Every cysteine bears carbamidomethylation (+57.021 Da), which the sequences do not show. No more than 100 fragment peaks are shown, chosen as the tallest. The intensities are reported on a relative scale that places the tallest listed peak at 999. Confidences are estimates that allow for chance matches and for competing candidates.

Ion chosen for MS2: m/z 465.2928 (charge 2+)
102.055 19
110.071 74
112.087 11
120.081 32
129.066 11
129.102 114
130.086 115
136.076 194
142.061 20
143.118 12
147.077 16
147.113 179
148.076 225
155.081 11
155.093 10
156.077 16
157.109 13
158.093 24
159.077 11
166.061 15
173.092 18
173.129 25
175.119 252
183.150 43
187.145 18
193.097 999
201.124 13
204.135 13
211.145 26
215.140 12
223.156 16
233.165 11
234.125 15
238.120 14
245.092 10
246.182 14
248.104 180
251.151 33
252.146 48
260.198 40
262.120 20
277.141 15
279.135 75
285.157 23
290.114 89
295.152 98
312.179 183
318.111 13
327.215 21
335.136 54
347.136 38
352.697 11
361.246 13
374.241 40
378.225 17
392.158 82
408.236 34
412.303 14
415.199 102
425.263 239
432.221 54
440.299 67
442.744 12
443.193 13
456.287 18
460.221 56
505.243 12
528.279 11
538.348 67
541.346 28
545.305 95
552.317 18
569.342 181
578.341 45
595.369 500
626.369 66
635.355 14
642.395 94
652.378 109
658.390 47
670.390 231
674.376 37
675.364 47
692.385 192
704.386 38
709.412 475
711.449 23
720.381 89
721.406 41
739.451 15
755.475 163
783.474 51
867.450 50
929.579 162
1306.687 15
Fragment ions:
mz,ion
102.055,imm. E
112.087,imm. R-NH3
129.102,y1-H2O
130.086,y1-NH3
147.113,y1
260.198,y2
327.215,b3
361.246,y3
412.303,a4
440.299,b4
456.287,precursor-H2O²⁺
541.346,a5
552.317,b5-NH3
569.342,b5
642.395,a6
652.378,b6-H2O
670.390,b6
755.475,y7-H2O
783.474,b7
929.579,precursor
Ranking:
1. RAVLETIK	99%
PTMs: none; Theoretical neutral mass: 928.5706 Da; Precursor mass error: +0.5 ppm; Explained intensity: 23%; Backbone bonds with an ion: 5 of 7; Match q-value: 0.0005; Protein match: RRP12-like protein (Rrp12, Q6P5B0); Protein's organism: Mus musculus; Observed mass: 928.571 Da; Residues whose order the peaks leave open: R1-V3

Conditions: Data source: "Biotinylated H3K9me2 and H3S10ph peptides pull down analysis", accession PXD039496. Sample: Mus musculus. Recorded for this sample: strain: EGFP-SSC cell line; material: spermatogonial stem cell lysate; time: 48 h differentiation co-culture; extract: biotin-streptavidin peptide pull-down, on-bead digest. The proteins underwent trypsin digestion. MS used: Orbitrap Fusion Lumos. Fragments with a clear isotope pattern were recalculated as singly charged ions.